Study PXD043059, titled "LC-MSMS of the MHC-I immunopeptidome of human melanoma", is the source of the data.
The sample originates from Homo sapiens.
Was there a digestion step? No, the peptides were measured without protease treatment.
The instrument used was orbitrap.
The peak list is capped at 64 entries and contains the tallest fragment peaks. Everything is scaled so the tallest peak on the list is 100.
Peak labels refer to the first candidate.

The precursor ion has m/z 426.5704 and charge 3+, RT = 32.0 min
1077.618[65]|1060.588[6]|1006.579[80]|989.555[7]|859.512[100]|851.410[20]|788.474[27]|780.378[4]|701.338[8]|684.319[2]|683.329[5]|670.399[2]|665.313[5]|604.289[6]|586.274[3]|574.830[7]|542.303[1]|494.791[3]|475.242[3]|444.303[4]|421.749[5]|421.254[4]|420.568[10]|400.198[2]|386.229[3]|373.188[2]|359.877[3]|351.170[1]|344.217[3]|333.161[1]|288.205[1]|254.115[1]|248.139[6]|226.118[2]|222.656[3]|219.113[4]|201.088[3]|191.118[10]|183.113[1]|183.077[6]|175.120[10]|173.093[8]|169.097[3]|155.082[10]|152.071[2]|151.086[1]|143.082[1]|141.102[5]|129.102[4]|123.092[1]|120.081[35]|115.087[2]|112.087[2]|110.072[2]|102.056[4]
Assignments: y7 = 859.512, y8 = 1006.579, y9 = 1077.618, imm. F = 120.081, y6 = 788.474, p-H2O^3 = 420.568, y1 = 175.120, internal AF-CO = 191.118, a2 = 173.093, y10^2 = 574.830, y8-NH3 = 989.555, b2-H2O = 183.077, y9-NH3 = 1060.588, y7-NH3^2 = 421.749, y3 = 444.303, internal AF = 219.113, a1 = 102.056, y7-H2O^2 = 421.254, y3^2 = 222.656, y9^3 = 359.877, y6-NH3^2 = 386.229, y8-H2O^2 = 494.791, b2 = 201.088, y5^2 = 344.217, imm. R-NH3 = 112.087, internal AA-CO = 115.087, y5-NH3 = 670.399, y4-NH3 = 542.303, internal AA = 143.082, b3-H2O = 254.115, y2 = 288.205
Sequence: EAAFATKDRLR (prob. 99%)
Formula: C55H92N18O17
Calculated mass: 1276.6888 Da
Explained intensity: 80%
Cleavages seen: 9 of 10
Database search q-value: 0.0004
Protein: Myc-associated zinc finger protein (MAZ, P56270)
Species: Homo sapiens
Order not shown by the fragments: K7-D8